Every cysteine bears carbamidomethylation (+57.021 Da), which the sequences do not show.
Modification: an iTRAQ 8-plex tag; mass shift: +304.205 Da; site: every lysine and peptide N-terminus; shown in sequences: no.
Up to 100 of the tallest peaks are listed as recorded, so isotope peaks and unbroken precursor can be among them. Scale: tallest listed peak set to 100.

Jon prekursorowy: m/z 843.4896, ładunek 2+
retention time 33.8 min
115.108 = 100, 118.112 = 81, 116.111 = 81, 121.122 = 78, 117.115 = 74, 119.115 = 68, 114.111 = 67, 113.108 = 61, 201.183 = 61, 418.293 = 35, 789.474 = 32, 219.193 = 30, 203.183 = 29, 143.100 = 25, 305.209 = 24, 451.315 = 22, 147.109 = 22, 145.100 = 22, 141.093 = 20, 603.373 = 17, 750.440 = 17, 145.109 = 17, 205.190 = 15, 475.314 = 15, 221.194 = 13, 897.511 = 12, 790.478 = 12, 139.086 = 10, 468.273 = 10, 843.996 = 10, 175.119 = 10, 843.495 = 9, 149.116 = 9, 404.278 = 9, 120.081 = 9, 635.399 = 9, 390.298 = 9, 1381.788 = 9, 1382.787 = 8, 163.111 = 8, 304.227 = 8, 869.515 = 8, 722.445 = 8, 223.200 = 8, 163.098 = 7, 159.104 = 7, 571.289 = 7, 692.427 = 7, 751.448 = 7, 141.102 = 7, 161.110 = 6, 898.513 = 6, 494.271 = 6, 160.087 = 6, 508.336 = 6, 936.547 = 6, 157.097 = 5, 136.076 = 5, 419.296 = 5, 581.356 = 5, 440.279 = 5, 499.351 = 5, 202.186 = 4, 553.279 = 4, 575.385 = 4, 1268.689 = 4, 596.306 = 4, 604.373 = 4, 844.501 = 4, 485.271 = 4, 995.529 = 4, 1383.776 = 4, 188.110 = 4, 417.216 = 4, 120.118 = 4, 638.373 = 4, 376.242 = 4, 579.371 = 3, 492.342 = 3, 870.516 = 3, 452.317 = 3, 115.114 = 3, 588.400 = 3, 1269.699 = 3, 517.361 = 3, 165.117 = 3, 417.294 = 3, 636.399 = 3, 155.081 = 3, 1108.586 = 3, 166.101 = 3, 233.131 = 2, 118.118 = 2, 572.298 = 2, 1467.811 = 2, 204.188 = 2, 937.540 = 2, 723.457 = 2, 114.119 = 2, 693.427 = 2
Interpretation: IGQFFPGPSK (very strong)
Theoretical neutral mass: 1684.9762 Da; Mass error: -6.8 ppm; From protein: Magnesium protoporphyrin IX methyltransferase (chlM, B0JGU9); Measured neutral mass: 1684.965 Da; Residues the ladder does not order: P8-S9
Marked peaks:
451.315  y1 +K
635.399  y3 +PS
692.427  y4 +G
789.474  y5 +P
936.547  y6 +F
1268.689  y9 +GQF
418.293  b1 +I
475.314  b2 +G
603.373  b3 +Q
750.440  b4 +F
897.511  b5 +F
390.298  a1
575.385  a3
722.445  a4
869.515  a5
843.495  prec++
305.209  intact tag
113.108  reporter ion
114.111  reporter ion
114.119  reporter ion
115.108  reporter ion
115.114  reporter ion
116.111  reporter ion
117.115  reporter ion
118.112  reporter ion
118.118  reporter ion
119.115  reporter ion
120.118  reporter ion
121.122  reporter ion
419.296  b1 M+1
452.317  y1 M+1
604.373  b3 M+1
636.399  y3 M+1
693.427  y4 M+1
751.448  b4 M+1
790.478  y5 M+1
843.996  prec++ M+1
844.501  prec++ M+2
870.516  a5 M+1
898.513  b5 M+1
1269.699  y9 M+1

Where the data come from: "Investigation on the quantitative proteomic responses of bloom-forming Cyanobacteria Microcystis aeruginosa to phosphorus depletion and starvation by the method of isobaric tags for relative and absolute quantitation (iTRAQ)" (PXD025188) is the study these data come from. The sample was sourced from Microcystis aeruginosa. Sample conditions: strain: FACHB-905; material: cells; medium: BG-11 with varied phosphorus; time: 7 days; mixed conditions: phosphorus 5.4 mg/L (2 replicates), 0.054 mg/L (3 replicates), 0 mg/L (3 replicates); fraction: SCX fraction 6. Enzymatic digestion was performed using trypsin. Instrument and fragmentation method: Q Exactive HF, HCD.